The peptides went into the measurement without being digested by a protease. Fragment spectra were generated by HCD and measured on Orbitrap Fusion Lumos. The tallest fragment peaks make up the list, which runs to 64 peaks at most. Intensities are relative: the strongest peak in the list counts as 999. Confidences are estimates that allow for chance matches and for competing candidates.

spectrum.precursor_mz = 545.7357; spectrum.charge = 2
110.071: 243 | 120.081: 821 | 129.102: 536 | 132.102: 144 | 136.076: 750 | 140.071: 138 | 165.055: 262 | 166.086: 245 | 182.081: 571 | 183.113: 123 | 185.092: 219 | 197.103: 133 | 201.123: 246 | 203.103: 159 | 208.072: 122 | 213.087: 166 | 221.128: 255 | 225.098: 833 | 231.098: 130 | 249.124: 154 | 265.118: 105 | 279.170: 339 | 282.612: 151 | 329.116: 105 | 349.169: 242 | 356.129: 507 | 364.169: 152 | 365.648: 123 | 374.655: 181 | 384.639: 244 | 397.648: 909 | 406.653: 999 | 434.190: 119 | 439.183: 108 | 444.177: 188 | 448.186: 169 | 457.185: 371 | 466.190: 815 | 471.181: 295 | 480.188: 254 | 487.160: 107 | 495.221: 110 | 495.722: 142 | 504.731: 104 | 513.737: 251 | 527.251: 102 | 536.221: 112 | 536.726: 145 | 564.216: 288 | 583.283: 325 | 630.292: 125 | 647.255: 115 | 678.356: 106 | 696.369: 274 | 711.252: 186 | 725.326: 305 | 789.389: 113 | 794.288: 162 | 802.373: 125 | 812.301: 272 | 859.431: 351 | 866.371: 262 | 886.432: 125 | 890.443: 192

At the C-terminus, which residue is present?
That is leucine or isoleucine (L/I).

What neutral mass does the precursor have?
The expression (m/z − 1.00728) × 2 evaluates to 1089.457 Da.

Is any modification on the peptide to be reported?
Yes, list oxidation on M6.

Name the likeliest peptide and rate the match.
SHSDHM(ox)TFL - 0.99

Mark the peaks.
406.65: b7++
397.65: b7-H2O++
225.10: b2
120.08: Imm-F
356.13: b6++
279.17: y2
471.18: b8-H2O++
564.22: b5
812.30: b7
866.37: y7
221.13: int(TF-CO)
480.19: b8++
513.74: precursor-CH4SO++
110.07: Imm-H
711.25: b6
794.29: b7-H2O
249.12: int(TF)
282.61: b5++
536.73: precursor-H2O++
132.10: y1
197.10: a2
802.37: y7-CH4SO
647.26: b6-CH4SO
536.22: a5
487.16: int(SDHM(ox))
527.25: y4

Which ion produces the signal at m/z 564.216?
m/z 564.216 corresponds to b5, i.e. the first 5 residues (SHSDH), charge 1+.

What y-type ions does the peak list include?
y1, y2, y4 and y7.

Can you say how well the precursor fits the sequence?
By calculation the m/z is 545.7347, which means an error of +1.7 ppm.